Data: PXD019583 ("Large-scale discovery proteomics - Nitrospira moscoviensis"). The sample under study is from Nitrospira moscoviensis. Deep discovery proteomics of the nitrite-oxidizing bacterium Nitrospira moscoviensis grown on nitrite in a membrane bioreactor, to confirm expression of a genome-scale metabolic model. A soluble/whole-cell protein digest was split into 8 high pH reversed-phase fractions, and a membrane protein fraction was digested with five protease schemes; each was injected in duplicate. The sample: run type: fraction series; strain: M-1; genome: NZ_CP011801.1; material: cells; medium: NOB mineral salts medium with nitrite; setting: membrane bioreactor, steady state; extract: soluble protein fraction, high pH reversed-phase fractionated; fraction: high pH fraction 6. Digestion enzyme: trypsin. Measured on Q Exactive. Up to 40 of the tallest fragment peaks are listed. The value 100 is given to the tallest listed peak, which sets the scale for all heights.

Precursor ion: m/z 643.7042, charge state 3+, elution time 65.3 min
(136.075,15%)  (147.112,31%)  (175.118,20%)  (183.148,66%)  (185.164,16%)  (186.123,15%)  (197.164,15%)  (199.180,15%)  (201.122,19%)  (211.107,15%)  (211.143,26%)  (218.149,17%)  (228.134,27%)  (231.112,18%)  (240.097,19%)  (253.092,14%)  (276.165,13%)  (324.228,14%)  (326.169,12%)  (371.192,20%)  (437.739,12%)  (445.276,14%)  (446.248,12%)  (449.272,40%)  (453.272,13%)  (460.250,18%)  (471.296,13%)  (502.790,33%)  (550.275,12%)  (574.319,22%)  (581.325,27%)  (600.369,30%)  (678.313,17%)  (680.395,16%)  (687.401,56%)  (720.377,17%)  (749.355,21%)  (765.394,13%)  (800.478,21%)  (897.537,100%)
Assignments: 897.537 -> y8, 687.401 -> y6, 449.272 -> y8^2, 147.112 -> y1, 581.325 -> int(PILEQ), 574.319 -> y5, 800.478 -> y7, 371.192 -> int(LEQ), 201.122 -> y2-17, 460.250 -> b8^2, 218.149 -> y2, 680.395 -> int(PILEQV), 445.276 -> y4, 324.228 -> int(LLP), 453.272 -> int(PILE)
Candidates, best first: {"KISSM[Oxidation]KDLLPILEQVAK": 0.99}
Modified residues: oxidation on M5; Chemical formula: C86H153N21O26S; Calculated mass: 1928.1016 Da; Error: -5.6 ppm; Share of listed intensity explained: 47%; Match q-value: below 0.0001; Source protein: Chaperonin GroEL (groEL, A0A0K2G9S5); Position in protein: 225-241; Organism: Nitrospira moscoviensis